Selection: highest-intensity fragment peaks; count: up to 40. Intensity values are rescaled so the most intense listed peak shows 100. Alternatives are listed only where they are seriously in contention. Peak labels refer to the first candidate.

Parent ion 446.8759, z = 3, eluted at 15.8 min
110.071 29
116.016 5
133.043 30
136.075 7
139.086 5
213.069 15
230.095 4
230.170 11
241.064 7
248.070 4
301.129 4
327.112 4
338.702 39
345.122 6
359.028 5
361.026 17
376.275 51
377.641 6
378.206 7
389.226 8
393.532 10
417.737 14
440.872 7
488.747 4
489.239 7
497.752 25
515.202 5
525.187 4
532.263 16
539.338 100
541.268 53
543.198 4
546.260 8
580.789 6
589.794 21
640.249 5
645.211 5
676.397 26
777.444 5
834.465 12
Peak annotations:
ion	m/z
y1 +K(tmt)	376.28
y2 +Y	539.34
y3 +H	676.40
y3(2+)	338.70
y4 +T	777.44
y4(2+)	389.23
y5 +G	834.47
y5(2+)	417.74
y6(2+) +C(cam)	497.75
y7(2+) +S	541.27
y8(2+) +P	589.79
y8(3+)	393.53
b3 +C(cam)PS	345.12
y6-H2O(2+)	488.75
y6-NH3(2+)	489.24
y7-H2O(2+)	532.26
y8-H2O(2+)	580.79
b3-H2O	327.11
b6-H2O	645.21
a1	133.04
a2	230.10
p-H2O(3+)	440.87
internal SC(cam)	248.07
internal HY	301.13
internal PSC(cam)GTH	640.25
imm. H	110.07
imm. Y	136.08
whole tag	230.17
Leading candidate: C(cam)PSC(cam)GTHYK(tmt)
Chance of being right: 0.99
Also possible: none in contention
Formula: C53[13C]4H88N15[15N]O17S2
Share of listed intensity explained: 86%
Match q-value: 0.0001
Protein match: Cytochrome c oxidase subunit 5B, mitochondrial (COX5B, A0ABI7XUB4)
Position in protein: 113-121
Neutral mass: 1337.606 Da
Order not shown by the fragments: none

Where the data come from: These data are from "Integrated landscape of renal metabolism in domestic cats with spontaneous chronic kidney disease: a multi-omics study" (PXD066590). The sample was taken from Felis catus. Proteins were digested with trypsin. The instrument used was Orbitrap Fusion Lumos.